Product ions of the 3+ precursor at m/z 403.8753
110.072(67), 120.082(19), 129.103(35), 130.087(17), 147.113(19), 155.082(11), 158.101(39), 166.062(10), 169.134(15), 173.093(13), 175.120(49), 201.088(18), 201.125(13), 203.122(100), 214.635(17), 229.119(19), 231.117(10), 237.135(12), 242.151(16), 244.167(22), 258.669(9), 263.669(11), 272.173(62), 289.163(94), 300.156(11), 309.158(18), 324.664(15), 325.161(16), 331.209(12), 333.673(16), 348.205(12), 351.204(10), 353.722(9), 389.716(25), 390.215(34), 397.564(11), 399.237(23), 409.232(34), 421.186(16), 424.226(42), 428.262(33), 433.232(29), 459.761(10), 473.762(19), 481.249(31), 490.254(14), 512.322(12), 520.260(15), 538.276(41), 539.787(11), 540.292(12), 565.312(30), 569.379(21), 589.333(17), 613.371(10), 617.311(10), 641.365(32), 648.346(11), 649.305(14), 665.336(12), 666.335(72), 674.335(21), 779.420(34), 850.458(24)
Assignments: y1 +R 175.120, y2 +P 272.173, y3 +H 409.232, y4 +E 538.276, y5 +Q 666.335, y5 2+ 333.673, y6 +L 779.420, y6 2+ 390.215, y7 +A 850.458, y8 2+ +E 490.254, y9 2+ +V 539.787, b2 +MV 231.117, y4-H2O 520.260, y5-NH3 649.305, y5-H2O 2+ 324.664, y5-NH3 2+ 325.161, y8-H2O 2+ 481.249, a2 203.122, internal EA-CO 173.093, internal EA 201.088, internal VE-CO 201.125, internal VE 229.119, internal LQ 242.151, internal VEA 300.156, immonium H 110.072, y9 2+ 13C 540.292
Suggested sequence: MVEALQEHPR
Probability correct: 99%
Calculated monoisotopic mass: 1208.5972 Da; Mass error: +5.7 ppm; Bond coverage: 9 of 9; Source protein: LLGL scribble cell polarity complex component 2 (LLGL2, Q6P1M3); Protein positions: 190-199; Residues whose order the peaks leave open: none

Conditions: Source species: Homo sapiens. Peptide fragmentation: HCD.